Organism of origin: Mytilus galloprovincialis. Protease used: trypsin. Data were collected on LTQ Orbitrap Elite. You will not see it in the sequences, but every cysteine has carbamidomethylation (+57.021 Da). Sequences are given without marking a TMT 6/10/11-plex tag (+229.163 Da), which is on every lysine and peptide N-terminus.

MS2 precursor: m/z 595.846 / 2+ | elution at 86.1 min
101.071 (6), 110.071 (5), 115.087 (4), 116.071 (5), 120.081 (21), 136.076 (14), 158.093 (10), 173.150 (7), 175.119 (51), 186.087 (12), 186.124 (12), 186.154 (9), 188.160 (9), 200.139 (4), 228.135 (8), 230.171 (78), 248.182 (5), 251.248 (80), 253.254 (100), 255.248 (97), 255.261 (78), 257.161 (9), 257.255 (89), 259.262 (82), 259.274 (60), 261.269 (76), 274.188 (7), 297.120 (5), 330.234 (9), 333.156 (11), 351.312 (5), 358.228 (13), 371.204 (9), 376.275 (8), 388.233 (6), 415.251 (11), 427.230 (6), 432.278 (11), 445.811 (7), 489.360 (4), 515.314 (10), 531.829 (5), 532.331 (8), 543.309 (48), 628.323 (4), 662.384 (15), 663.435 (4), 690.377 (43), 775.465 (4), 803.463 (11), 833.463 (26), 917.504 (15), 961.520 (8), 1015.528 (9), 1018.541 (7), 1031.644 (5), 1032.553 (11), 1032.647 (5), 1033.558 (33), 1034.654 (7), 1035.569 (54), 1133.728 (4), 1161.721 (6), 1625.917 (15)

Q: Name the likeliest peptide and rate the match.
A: QGQFLNVR
Chance of being right: 0.99

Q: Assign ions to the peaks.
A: 175.119 -> y1, 274.188 -> y2, 388.233 -> y3, 833.463 -> y7, 358.228 -> b1, 415.251 -> b2, 543.309 -> b3, 690.377 -> b4, 803.463 -> b5, 917.504 -> b6, 158.093 -> y1-NH3, 257.161 -> y2-NH3, 371.204 -> y3-NH3, 330.234 -> a1, 515.314 -> a3, 662.384 -> a4, 775.465 -> a5, 333.156 -> internal GQF, 101.071 -> immonium Q, 120.081 -> immonium F, 230.171 -> whole tag

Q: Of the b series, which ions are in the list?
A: b1, b2, b3, b4, b5 and b6.

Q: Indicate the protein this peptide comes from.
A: GH3 domain-containing protein (MGAL_10B005434, A0A8B6HM57), residues 491 to 498.

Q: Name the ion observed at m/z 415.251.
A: The annotation at m/z 415.251 is b2, which stands for the first 2 residues (QG), charge 1+.

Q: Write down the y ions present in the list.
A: y1, y2, y3 and y7.